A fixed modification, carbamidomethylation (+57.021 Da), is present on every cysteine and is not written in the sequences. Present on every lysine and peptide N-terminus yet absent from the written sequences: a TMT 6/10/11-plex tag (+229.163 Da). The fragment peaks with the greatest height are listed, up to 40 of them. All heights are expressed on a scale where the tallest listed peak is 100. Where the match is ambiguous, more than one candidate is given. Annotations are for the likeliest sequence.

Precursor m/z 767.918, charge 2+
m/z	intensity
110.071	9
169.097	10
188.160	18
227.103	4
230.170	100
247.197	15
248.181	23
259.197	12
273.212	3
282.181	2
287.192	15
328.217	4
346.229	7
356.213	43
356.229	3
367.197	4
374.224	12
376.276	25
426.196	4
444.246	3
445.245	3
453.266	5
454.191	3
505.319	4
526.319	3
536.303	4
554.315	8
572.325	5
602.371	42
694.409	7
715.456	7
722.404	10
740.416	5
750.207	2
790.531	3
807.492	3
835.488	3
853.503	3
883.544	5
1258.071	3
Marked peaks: y1 (376.28) | y2 (505.32) | y3 (602.37) | y4 (715.46) | y6 (883.54) | b1 (287.19) | b2 (454.19) | b2-H3PO4 (356.21) | b3-H3PO4 (453.27) | b4-H3PO4 (554.32) | b6-H3PO4 (722.40) | b7-H3PO4 (835.49) | a1 (259.20) | a2 (426.20) | internal-PA (169.10) | internal-PE (227.10) | internal-PAL (282.18) | internal-PTPA (367.20) | tag ion (230.17)
First choice: GS(+79.97)PTPALPEK [very likely, 90%] / GSPT(+79.97)PALPEK [long shot, 5%]
Too few site-determining ions to place the modification firmly.
Chemical formula: C60[13C]8H114N13[15N]2O22P
Monoisotopic mass: 1533.8210 Da
Bond coverage: 7 of 9
Observed mass: 1533.821 Da
Peptide ends: one end was not made by the enzyme

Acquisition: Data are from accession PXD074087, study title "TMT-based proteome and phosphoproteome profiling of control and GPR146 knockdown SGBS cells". The material is from Homo sapiens. The study asks how the orphan receptor GPR146 shapes protein abundance and phosphorylation signalling in human SGBS preadipocytes. Control and GPR146 knockdown cells (three replicates each) were multiplexed with TMT6plex and analysed as total proteome input and as TiO2-enriched phosphopeptides, each fractionated by high-pH reversed phase. Conditions of this sample: strain: SGBS; material: preadipocyte cells; extract: TiO2-enriched phosphopeptides; multiplexed conditions: control and GPR146 knockdown, 3 replicates each. Proteolysis: trypsin. The spectra come from Orbitrap Fusion Lumos, and fragmentation was by HCD.